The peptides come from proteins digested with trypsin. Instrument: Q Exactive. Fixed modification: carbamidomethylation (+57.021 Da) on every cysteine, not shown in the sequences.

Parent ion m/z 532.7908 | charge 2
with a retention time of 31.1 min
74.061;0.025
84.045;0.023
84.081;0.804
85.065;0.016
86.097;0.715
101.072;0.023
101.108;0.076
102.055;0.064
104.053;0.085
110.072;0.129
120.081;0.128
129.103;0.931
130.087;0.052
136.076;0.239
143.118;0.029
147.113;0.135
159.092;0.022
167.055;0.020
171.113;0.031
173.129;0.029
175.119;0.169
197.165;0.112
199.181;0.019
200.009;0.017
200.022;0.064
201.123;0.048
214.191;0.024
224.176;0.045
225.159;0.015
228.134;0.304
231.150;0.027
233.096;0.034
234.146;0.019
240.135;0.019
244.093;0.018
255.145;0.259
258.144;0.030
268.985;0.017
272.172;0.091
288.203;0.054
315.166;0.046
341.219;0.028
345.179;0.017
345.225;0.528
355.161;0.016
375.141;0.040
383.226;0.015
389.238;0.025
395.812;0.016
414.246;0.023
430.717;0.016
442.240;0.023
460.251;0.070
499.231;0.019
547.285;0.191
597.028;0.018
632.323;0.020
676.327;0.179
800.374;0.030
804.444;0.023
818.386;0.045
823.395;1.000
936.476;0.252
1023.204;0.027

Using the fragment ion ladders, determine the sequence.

Precursor at m/z 532.7908 and 2+, hence neutral mass 1063.567 Da.

y series, C-terminal end first, starting from the mass of water plus a proton (19.018):
y1 175.119: +156.101 = R
y2 288.203: +113.084 = L/I
y3 345.225: +57.022 = G
y4 460.251: +115.026 = maybe D
y5 547.285: +87.034 = S
y6 676.327: +129.042 = E
y7 823.395: +147.068 = F
y8 936.476: +113.081 = L/I
From the end of the y ladder to the whole peptide (MH+): 128.10 = K

That gives KLFES<gap 115.026>GLR; these steps do not settle the rest. L stands for leucine or isoleucine, which have the same mass.

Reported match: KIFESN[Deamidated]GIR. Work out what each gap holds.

- N[Deamidated]: calculated 115.027, observed 115.026
Calculated mass 1063.566 Da; observed 1063.567 Da.

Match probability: 0.99
Peak assignments:
y1	175.119
y2	288.203
y3	345.225
y4	460.251
y5	547.285
y6	676.327
y7	823.395
y8	936.476
y4-H2O	442.240
b2-H2O	224.176
b2-NH3	225.159
a1	101.108
a2	214.191
int GI-CO	143.118
int GI	171.113
imm(E-H2O)	84.045
imm(K-NH3)	84.081
imm(L/I)	86.097
imm(E)	102.055
imm(F)	120.081